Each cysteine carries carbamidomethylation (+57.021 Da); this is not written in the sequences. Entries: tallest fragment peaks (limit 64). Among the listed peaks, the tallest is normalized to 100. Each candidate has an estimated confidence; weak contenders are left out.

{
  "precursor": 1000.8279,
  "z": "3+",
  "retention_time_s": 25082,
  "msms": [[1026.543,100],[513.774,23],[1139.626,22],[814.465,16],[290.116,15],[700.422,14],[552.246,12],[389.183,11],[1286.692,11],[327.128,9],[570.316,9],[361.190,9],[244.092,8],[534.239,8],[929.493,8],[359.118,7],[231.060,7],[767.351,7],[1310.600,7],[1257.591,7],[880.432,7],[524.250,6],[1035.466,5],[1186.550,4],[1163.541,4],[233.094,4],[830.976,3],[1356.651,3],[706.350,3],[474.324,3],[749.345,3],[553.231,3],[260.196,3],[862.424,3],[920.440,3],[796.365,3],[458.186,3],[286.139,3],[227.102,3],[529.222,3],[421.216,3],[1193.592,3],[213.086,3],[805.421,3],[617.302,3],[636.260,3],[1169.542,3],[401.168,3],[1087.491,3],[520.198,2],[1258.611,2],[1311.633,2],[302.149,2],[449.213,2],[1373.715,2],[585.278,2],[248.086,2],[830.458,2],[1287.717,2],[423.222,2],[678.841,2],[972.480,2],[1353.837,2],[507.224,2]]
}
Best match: TMGVYPFGFSVAVDDQFLPDNPETLLK, probability 99%
Modifications: none; Cleavages seen: 17 of 26; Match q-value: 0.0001; Measured neutral mass: 2999.462 Da
Annotation: {"260.196": "y(2)+ +LK", "474.324": "y(4)+ +TL", "700.422": "y(6)+ +PE", "814.465": "y(7)+ +N", "929.493": "y(8)+ +D", "1026.543": "y(9)+ +P", "513.774": "y(9)++", "1139.626": "y(10)+ +L", "570.316": "y(10)++", "1286.692": "y(11)+ +F", "233.094": "b(2)+ +TM", "290.116": "b(3)+ +G", "389.183": "b(4)+ +V", "552.246": "b(5)+ +Y", "796.365": "b(7)+ +PF", "1087.491": "b(10)+ +GFS", "1186.550": "b(11)+ +V", "1257.591": "b(12)+ +A", "1356.651": "b(13)+ +V", "534.239": "b(5)-H2O+", "361.190": "a(4)+", "524.250": "a(5)+", "213.086": "int PD", "227.102": "int PE", "231.060": "int DD", "244.092": "int DQ", "286.139": "int AVD", "302.149": "int PFG", "327.128": "int PDN", "359.118": "int DDQ", "401.168": "int AVDD", "449.213": "int PFGF", "458.186": "int VDDQ"}

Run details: Origin (species): Trichoplax sp. H2. Proteins were digested with trypsin. Tandem mass spectra were obtained on Q Exactive by means of HCD fragmentation.